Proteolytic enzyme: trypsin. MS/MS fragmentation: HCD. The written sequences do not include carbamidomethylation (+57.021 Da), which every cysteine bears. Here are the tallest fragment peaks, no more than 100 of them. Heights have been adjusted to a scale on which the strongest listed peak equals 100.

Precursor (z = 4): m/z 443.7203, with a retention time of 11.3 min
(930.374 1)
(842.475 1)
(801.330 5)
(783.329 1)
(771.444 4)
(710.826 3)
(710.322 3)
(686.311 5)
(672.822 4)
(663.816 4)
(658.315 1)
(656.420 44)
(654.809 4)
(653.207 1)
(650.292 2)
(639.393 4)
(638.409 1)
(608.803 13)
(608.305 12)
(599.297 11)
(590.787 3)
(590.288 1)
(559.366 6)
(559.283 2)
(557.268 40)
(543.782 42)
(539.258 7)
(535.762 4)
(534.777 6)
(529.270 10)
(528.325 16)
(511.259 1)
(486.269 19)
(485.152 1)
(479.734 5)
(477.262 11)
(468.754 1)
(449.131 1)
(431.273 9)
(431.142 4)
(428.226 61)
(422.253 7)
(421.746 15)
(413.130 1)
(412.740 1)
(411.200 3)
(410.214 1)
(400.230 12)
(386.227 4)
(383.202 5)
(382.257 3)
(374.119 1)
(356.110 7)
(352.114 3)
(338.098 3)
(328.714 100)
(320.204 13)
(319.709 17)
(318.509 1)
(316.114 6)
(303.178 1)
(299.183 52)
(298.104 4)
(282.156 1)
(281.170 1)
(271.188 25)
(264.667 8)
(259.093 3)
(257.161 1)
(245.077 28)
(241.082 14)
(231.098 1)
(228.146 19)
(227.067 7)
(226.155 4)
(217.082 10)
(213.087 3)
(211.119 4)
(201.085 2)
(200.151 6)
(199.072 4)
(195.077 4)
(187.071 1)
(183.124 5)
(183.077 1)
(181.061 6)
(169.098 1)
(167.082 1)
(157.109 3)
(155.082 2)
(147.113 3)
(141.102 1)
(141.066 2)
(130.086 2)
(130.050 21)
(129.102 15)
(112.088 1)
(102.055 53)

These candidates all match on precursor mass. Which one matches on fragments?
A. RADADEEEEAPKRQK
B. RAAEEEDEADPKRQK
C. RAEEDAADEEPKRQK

Candidate B.

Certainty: very high, 99%
Annotated peaks: y1+ at 147.113, y3+ at 431.273, y4+ at 559.366, y5+ at 656.420, y5++ at 328.714, y6+ at 771.444, y6++ at 386.227, y7+ at 842.475, y7++ at 421.746, y8++ at 486.269, y9++ at 543.782, y10++ at 608.305, y11++ at 672.822, y14+++ at 539.258, b2+ at 228.146, b3+ at 299.183, b4+ at 428.226, b5+ at 557.268, b6+ at 686.311, b7+ at 801.330, b8+ at 930.374, y1-H2O+ at 129.102, y1-NH3+ at 130.086, y2-H2O+ at 257.161, y5-NH3+ at 639.393, y5-NH3++ at 320.204, y7-H2O++ at 412.740, y8-H2O++ at 477.262, y9-H2O++ at 534.777, y10-H2O++ at 599.297, y11-H2O++ at 663.816, b2-NH3+ at 211.119, b3-H2O+ at 281.170, b3-NH3+ at 282.156, b4-H2O+ at 410.214, b4-NH3+ at 411.200, b7-H2O+ at 783.329, a2+ at 200.151, a3+ at 271.188, a4+ at 400.230, a5+ at 529.270, a6+ at 658.315, int. AE-H2O at 183.077, int. AD at 187.071, int. AE at 201.085, int. DP at 213.087, int. ED-CO at 217.082, int. PK at 226.155, int. ED-H2O at 227.067, int. EE-CO at 231.098, int. EE-H2O at 241.082, int. ED at 245.077, int. EE at 259.093, int. DEA-H2O at 298.104, int. DEA at 316.114, int. EED-H2O at 356.110, int. EED at 374.119, int. PKR at 382.257, int. DEAD at 431.142, immonium E at 102.055, immonium R-NH3 at 112.088, y10++ 13C at 608.803